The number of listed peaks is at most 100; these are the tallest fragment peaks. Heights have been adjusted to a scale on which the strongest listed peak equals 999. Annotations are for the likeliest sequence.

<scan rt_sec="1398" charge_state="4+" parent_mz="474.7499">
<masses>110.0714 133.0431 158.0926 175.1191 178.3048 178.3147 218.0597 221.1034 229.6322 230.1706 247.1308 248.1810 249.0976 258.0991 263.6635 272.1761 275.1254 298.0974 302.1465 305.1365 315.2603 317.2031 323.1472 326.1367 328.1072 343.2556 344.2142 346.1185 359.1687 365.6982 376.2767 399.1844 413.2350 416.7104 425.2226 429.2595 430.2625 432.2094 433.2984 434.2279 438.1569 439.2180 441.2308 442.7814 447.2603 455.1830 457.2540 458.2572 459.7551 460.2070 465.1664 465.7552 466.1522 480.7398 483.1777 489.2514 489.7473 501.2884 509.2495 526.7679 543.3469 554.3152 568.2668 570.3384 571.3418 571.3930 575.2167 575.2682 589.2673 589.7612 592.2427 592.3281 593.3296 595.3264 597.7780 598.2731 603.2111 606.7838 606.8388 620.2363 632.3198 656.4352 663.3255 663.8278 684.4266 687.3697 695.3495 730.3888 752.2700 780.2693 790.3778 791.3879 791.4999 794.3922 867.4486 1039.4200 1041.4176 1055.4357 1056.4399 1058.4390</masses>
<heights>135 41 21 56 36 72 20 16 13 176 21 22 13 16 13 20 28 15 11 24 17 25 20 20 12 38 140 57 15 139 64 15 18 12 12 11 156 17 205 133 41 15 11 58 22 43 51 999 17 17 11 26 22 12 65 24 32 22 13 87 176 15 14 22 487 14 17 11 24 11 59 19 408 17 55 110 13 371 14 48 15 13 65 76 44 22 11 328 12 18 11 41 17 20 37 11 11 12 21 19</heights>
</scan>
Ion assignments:
110.0714: H immonium
133.0431: C(cam) immonium
218.0597: internal-C[Carbamidomethyl]G
230.1706: tag ion
247.1308: internal-HH-28
275.1254: internal-HH
298.0974: internal-HC[Carbamidomethyl]
323.1472: internal-GQH
344.2142: b1
346.1185: internal-C[Carbamidomethyl]GQ
365.6982: y4^2
376.2767: y1
430.2625: a2
433.2984: y2
434.2279: y5^2
441.2308: b2-17
458.2572: b2
460.2070: internal-GQHH
483.1777: internal-C[Carbamidomethyl]GQH
489.7473: y6-17^2
526.7679: y7^2
543.3469: a3
554.3152: b3-17
571.3418: b3
593.3296: y3
598.2731: y8-17^2
606.7838: y8^2
656.4352: a4
663.3255: y9^2
663.8278: y9^2+i
684.4266: b4
730.3888: y4
867.4486: y5
Likeliest peptide: [TMT6plex]-NNLIC[Carbamidomethyl]GQHHC[Carbamidomethyl]GK[TMT6plex] (99%)
PTMs: a TMT 6/10/11-plex tag on the N-terminus, carbamidomethylation on C5, carbamidomethylation on C10 and a TMT 6/10/11-plex tag on K12; Monoisotopic mass: 1894.9660 Da; Bond coverage: 10 of 11; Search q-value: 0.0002

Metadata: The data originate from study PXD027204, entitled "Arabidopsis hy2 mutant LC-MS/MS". This sample is of Arabidopsis thaliana origin. Cleaved with trypsin. Fragmentation: HCD; instrument: Orbitrap Fusion Lumos.